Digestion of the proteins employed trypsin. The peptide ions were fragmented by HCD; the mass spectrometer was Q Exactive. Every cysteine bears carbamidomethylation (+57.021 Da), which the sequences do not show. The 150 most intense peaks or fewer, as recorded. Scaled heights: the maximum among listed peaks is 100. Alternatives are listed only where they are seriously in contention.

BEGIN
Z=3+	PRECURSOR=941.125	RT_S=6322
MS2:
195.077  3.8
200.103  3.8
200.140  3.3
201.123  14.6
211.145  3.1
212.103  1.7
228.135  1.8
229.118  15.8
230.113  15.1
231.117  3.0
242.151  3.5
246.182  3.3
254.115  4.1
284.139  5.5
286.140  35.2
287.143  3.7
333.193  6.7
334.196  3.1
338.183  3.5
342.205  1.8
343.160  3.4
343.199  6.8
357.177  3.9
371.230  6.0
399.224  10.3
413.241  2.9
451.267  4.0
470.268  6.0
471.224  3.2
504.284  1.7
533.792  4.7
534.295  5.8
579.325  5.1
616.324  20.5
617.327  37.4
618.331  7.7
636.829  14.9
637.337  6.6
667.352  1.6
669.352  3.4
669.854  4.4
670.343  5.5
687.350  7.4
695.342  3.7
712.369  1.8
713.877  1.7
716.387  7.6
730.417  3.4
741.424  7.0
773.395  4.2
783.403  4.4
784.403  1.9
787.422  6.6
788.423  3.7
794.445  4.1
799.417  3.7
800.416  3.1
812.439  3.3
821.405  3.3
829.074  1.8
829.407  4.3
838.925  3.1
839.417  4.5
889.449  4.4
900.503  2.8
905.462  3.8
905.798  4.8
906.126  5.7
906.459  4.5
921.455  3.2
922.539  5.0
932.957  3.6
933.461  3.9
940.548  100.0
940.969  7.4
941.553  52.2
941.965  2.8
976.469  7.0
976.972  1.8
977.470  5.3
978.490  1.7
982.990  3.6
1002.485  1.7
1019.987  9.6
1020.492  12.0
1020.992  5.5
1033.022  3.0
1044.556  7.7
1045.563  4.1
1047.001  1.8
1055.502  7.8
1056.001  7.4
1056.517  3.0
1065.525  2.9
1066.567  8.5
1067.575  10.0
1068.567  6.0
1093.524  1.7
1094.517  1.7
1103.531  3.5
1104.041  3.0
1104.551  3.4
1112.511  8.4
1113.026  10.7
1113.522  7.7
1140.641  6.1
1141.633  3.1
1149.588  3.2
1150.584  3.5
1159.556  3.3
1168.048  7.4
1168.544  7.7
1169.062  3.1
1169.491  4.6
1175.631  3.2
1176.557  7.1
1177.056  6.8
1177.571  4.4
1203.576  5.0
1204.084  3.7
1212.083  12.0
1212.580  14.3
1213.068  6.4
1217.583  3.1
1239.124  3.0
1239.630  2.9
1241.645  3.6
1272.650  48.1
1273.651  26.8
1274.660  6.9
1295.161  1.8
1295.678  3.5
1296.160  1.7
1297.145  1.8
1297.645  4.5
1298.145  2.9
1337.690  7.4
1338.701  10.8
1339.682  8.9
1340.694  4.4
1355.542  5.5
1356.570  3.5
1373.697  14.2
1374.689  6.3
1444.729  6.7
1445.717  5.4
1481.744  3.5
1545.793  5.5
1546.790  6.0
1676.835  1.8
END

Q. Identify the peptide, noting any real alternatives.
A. DLGLAQNASSSTMTATPMGSLAHQIYR
P(correct): 99%

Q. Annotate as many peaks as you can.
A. 1272.650 is y11 | 286.140 is b3 | 1273.651 is y11 13C | 229.118 is b2 | 636.829 is y11 2+ | 201.123 is a2 | 1212.580 is y23 2+ 13C | 1373.697 is y12 | 1020.492 is y19 2+ 13C | 1212.083 is y23 2+ | 399.224 is b4 | 1019.987 is y19 2+ | 1112.511 is y21 2+ | 1055.502 is y20 2+ | 1168.544 is y22-NH3 2+ 13C | 1044.556 is y9 | 716.387 is y5 | 687.350 is y12 2+ | 1168.048 is y22-NH3 2+ | 1056.001 is y20 2+ 13C | 1176.557 is y22 2+ | 976.469 is y18 2+ | 1274.660 is y11 13C2 | 1177.056 is y22 2+ 13C | 1444.729 is y13 | 787.422 is y6 | 1374.689 is y12 13C | 371.230 is a4 | 470.268 is b5 | 1546.790 is y14 13C | 1020.992 is y19 2+ 13C2 | 1545.793 is y14 | 579.325 is y4 | 1203.576 is y23-NH3 2+ | 1297.645 is y25 2+ 13C | 783.403 is b8 | 889.449 is y16 2+ | 773.395 is y14 2+ | 1045.563 is y9 13C | 451.267 is y3 | 933.461 is y17 2+ 13C | 200.103 is internal-AQ | 1204.084 is y23-NH3 2+ 13C | 287.143 is b3 13C | 788.423 is y6 13C | 695.342 is b7-NH3 | 932.957 is y17 2+ | 338.183 is y2 | 1103.531 is y21-H2O 2+ | 242.151 is internal-QI | 1104.551 is y21-H2O 2+ 13C2 | 838.925 is y15 2+ | 1104.041 is y21-H2O 2+ 13C | 1298.145 is y25 2+ 13C2 | 900.503 is y7 | 784.403 is b8 13C | 1676.835 is y15 | 1297.145 is y25 2+ | 712.369 is b7 | 976.972 is y18 2+ 13C | 1047.001 is y20-NH3 2+ | 713.877 is y13-H2O 2+

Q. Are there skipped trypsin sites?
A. Count: 0.

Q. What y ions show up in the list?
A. y2, y3, y4, y5, y6, y7, y9, y11, y12, y13, y14, y15, y16, y17, y18, y19, y20, y21, y22, y23 and y25.